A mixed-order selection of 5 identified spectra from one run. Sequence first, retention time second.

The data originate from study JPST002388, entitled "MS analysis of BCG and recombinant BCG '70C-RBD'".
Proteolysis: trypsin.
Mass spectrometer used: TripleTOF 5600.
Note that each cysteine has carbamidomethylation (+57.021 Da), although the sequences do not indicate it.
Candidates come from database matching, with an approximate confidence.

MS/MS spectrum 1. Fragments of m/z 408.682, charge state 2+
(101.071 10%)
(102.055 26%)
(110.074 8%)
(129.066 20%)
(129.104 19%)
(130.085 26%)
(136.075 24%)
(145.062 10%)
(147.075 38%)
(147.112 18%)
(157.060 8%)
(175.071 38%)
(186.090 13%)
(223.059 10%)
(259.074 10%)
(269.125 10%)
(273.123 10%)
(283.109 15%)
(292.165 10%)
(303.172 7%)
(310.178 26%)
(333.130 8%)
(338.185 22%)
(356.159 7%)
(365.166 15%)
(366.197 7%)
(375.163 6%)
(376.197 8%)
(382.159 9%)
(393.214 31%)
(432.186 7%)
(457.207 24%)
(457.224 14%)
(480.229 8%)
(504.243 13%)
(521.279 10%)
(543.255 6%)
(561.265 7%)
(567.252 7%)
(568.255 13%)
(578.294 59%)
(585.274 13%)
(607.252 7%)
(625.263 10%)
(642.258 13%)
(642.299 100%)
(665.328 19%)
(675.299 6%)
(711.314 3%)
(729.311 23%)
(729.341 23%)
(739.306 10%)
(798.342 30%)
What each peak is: y5 = 642.299, y5-CH4SO = 578.294, a2 = 147.075, b2 = 175.071, y3-CH4SO = 393.214, y2 = 310.178, y1-NH3 = 130.085, immonium Y = 136.075, y3 = 457.207, y6 = 729.311, y6-CH4SO = 665.328, y1 = 147.112, y6++ = 365.166, y4-NH3 = 568.255, y4 = 585.274, immonium Q = 101.071, int. SG = 145.062, y5-NH3 = 625.263, y2-H2O = 292.165, b2-H2O = 157.060, y6-H2O++ = 356.159, y6-H2O = 711.314
Candidate: SSGQM(+15.99)YK
Confidence: near certain
Recorded at 5.9 min

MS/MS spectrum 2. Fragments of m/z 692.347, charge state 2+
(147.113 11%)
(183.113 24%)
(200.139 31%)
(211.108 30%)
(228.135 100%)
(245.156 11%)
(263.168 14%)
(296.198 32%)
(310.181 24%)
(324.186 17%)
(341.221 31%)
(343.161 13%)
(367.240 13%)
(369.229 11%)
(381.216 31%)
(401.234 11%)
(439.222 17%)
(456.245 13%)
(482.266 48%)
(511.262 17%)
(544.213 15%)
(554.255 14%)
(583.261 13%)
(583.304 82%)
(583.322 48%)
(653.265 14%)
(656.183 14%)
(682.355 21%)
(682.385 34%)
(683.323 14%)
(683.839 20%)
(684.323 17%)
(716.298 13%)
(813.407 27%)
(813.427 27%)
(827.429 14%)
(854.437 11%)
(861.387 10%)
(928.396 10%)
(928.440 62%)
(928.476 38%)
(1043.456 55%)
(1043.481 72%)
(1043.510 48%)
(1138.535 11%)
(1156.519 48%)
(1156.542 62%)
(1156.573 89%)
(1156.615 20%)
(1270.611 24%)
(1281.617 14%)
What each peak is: b2 = 228.135, y5 = 583.304, y9 = 1043.481, y10 = 1156.542, y8 = 928.440, y4 = 482.266, y6 = 682.385, b3 = 341.221, y3 = 381.216, a2 = 200.139, b2-NH3 = 211.108, y7 = 813.427, y11 = 1270.611, y2 = 310.181, parent-NH3++ = 683.839, b3-NH3 = 324.186, b4-NH3 = 439.222, b5-NH3 = 554.255, int. NLD = 343.161, b4 = 456.245, y1 = 147.113, y10-H2O = 1138.535
Candidate: LNLDDMVTTAYK
Confidence: near certain
Recorded at 24.4 min

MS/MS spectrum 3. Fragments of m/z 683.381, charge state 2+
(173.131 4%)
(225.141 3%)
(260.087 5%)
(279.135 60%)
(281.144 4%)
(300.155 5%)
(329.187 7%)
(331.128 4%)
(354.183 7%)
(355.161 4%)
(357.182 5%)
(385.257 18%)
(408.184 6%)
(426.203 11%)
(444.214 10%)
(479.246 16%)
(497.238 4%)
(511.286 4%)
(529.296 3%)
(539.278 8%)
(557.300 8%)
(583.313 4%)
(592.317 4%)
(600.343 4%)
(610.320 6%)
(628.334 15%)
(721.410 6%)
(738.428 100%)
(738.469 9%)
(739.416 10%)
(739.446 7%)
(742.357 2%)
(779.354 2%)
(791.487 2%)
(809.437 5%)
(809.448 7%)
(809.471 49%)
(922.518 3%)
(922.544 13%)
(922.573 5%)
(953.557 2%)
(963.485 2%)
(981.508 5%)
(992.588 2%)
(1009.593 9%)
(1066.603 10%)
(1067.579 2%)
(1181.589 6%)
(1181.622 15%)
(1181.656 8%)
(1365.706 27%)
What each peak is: y6 = 738.428, y7 = 809.471, y3 = 385.257, b7 = 628.334, y11 = 1181.622, y8 = 922.544, b5-H2O = 426.203, b5 = 444.214, y10 = 1066.603, y9 = 1009.593, b6 = 557.300, b6-H2O = 539.278, b7-H2O = 610.320, y6-NH3 = 721.410, b4 = 357.182, b3 = 300.155, b10 = 981.508, a7 = 600.343, int. ADGS = 331.128, b10-H2O = 963.485
Candidate: LADGSLAPQQPLR
Confidence: near certain
Recorded at 17.8 min

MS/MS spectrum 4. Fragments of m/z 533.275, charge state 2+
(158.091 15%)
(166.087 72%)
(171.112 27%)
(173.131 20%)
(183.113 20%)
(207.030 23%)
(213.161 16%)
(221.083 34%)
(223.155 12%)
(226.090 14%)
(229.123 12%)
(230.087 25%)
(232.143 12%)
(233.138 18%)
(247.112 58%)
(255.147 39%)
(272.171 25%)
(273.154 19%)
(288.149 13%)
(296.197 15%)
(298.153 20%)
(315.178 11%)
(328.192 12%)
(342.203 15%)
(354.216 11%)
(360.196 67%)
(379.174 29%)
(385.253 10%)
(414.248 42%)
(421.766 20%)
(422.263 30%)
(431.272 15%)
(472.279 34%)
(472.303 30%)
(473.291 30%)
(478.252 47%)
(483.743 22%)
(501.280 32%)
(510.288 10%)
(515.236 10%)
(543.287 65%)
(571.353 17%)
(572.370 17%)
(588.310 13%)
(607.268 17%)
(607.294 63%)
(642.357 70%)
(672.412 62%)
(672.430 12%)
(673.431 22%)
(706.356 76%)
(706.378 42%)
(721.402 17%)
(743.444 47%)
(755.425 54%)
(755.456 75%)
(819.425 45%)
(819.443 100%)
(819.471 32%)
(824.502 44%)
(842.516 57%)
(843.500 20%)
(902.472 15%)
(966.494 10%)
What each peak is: y7 = 819.443, y6 = 706.356, y6-CH4SO = 642.357, b3 = 360.196, y5 = 607.294, b2 = 247.112, y4 = 478.252, y4-CH4SO = 414.248, parent-CH4SO++ = 501.280, y3 = 379.174, y8++ = 483.743, b2-CH4SO = 183.113, b3-CH4SO = 296.197, y1-NH3 = 158.091, int. LVE = 342.203, b5 = 588.310, y2 = 232.143, y3-CH4SO = 315.178, y8 = 966.494
Candidate: VM(+15.99)LVEVM(+15.99)GR
Confidence: near certain
Recorded at 17.0 min

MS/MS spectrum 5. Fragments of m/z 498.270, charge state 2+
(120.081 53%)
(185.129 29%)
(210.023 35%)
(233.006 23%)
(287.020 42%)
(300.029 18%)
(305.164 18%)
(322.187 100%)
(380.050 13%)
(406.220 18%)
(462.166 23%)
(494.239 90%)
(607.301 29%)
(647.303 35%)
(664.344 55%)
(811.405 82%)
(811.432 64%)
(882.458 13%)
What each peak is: y2 = 322.187, y4 = 494.239, y7 = 811.405, y6 = 664.344, immonium F = 120.081, y6-NH3 = 647.303, b2 = 185.129, y2-NH3 = 305.164, y8 = 882.458
Candidate: LAFGIGDFR
Confidence: near certain
Recorded at 25.9 min